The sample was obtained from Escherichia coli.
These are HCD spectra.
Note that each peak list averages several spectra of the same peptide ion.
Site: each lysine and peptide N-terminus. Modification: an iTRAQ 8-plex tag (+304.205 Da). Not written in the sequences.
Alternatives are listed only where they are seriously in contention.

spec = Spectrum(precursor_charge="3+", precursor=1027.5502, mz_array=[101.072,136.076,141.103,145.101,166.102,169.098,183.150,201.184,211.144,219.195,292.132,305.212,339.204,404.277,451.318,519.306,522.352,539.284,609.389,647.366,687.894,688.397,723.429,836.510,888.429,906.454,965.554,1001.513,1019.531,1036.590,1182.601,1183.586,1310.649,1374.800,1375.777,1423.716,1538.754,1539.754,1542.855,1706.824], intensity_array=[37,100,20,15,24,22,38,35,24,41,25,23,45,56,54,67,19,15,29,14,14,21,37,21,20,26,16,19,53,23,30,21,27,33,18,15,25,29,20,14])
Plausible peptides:
1. VN(+0.98)QGDSLYQIDPAPLQAELNSAK 99%
Modified residues: deamidation on N2 | Chemical formula: C121[13C]14H218N34[15N]2O45 | Explained intensity: 89% | From protein: Multidrug resistance protein MdtE (mdtE, P37636) | Location: 83-105 | Organism: Escherichia coli
Peak identities: 136.076 Y immonium; 519.306 b(2)+; 404.277 b(1)+; 451.318 y(1)+; 1019.531 b(7)+; 339.204 internal PLQ; 183.150 internal PL-CO; 723.429 y(4)+; 101.072 Q immonium; 1374.800 y(10)+; 1182.601 b(8)+; 609.389 y(3)+; 1539.754 b(11)+ M+1; 1310.649 b(9)+; 906.454 b(6)+; 1538.754 b(11)+; 292.132 internal YQ; 211.144 internal PL; 305.212 cleaved tag; 1036.590 y(7)+; 169.098 internal PA; 836.510 y(5)+; 688.397 y(10)++ M+1; 1183.586 b(8)+ M+1; 1542.855 y(12)+; 141.103 internal PA-CO; 888.429 b(6)-H2O+; 522.352 y(2)+; 1001.513 b(7)-H2O+; 965.554 y(6)+; 539.284 internal PLQAE; 1423.716 b(10)+; 1706.824 b(13)+; 687.894 y(10)++; 647.366 b(3)+